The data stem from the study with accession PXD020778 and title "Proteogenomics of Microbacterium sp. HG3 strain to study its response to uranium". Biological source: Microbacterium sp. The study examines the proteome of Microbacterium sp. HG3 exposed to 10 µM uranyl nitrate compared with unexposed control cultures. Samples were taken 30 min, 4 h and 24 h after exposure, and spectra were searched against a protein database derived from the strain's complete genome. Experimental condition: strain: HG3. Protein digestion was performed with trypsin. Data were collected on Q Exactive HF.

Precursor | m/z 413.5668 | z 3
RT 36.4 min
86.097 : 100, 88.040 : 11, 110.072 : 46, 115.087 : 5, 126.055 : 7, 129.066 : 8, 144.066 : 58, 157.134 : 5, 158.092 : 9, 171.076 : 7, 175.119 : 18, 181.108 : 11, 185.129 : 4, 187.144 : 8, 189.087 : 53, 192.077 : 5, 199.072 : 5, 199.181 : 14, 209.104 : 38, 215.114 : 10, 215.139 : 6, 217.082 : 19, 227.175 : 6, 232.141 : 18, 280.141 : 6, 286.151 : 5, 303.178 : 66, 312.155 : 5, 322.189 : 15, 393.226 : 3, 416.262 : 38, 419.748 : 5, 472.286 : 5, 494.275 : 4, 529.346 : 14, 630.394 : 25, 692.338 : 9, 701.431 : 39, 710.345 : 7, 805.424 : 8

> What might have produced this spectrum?
DTLAHATLIAGR - 99%

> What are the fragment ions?
y(1) = 175.12, y(2) = 232.14, y(3) = 303.18, y(4) = 416.26, y(5) = 529.35, y(6) = 630.39, y(7) = 701.43, y(8)++ = 419.75, b(2) = 217.08, b(7) = 710.35, y(1)-NH3 = 158.09, y(2)-NH3 = 215.11, y(3)-NH3 = 286.15, b(2)-H2O = 199.07, b(3)-H2O = 312.16, b(7)-H2O = 692.34, b(8)-H2O = 805.42, a(1) = 88.04, a(2) = 189.09, int. AG = 129.07, int. LA-CO = 157.13, int. AH-CO = 181.11, int. LA = 185.13, int. TL-CO = 187.14, int. LI-CO = 199.18, int. AH = 209.10, int. TL = 215.14, int. LI = 227.18, int. AHA = 280.14, int. LAH = 322.19, int. LAHA = 393.23, imm. L/I = 86.10, imm. H = 110.07

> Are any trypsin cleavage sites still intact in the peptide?
No site was missed.

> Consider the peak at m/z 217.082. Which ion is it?
m/z 217.082: b(2), the first 2 residues (DT), charge 1+.